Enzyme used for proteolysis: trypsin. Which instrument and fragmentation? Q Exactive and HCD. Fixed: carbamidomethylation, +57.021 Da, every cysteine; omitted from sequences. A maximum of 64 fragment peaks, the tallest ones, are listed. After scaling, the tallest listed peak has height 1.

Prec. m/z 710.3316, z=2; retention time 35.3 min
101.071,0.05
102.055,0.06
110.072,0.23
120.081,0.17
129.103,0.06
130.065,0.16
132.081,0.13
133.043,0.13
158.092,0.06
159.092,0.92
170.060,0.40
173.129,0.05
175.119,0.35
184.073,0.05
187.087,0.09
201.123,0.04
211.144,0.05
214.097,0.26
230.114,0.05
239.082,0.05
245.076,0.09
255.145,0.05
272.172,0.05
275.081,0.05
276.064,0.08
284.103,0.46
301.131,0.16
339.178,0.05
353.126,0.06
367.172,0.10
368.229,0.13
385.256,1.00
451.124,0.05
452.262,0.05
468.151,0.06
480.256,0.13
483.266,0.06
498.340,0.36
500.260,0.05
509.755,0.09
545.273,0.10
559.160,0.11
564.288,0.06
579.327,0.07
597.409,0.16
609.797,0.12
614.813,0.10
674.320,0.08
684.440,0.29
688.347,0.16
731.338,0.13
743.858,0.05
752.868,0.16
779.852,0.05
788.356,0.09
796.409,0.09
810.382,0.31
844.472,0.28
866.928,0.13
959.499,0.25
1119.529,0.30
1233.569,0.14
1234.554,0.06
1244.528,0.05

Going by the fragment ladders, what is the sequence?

The precursor ion at m/z 710.3316 carries charge 2+, so its neutral mass is 1418.649 Da.

y-ion ladder, read starting at the C-terminus, from H2O plus a proton (19.018):
y1 175.119: +156.101 = R
y3 385.256: +210.137 = maybe L/I + P; order not shown
y4 498.340: +113.084 = L/I
y5 597.409: +99.069 = V
y6 684.440: +87.031 = S
y7 844.472: +160.032 = C(+57.02)
y8 959.499: +115.027 = D
y9 1119.529: +160.030 = C(+57.02)
y10 1233.569: +114.040 = N
What remains between the final y ion and the whole peptide (MH+)? 186.09 = W

Together the steps give WNCDCSVL{210.137}R, with each open stretch written as its mass. Read L as L or I.

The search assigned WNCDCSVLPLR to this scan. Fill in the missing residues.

The gap of 210.137 is PL, calculated 210.137.
Peptide mass: 1418.643 Da (calculated).

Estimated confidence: very strong, 99%
Annotated peaks: 133.043: immonium C(cam) | 158.092: y1-NH3 | 159.092: immonium W | 175.119: y1 | 211.144: LP internal | 275.081: NC internal | 276.064: CD internal | 284.103: b2-NH3 | 301.131: b2 | 368.229: y3-NH3 | 385.256: y3 | 480.256: y8 2+ | 498.340: y4 | 559.160: b4-NH3 | 597.409: y5 | 684.440: y6 | 844.472: y7 | 959.499: y8 | 1119.529: y9 | 1233.569: y10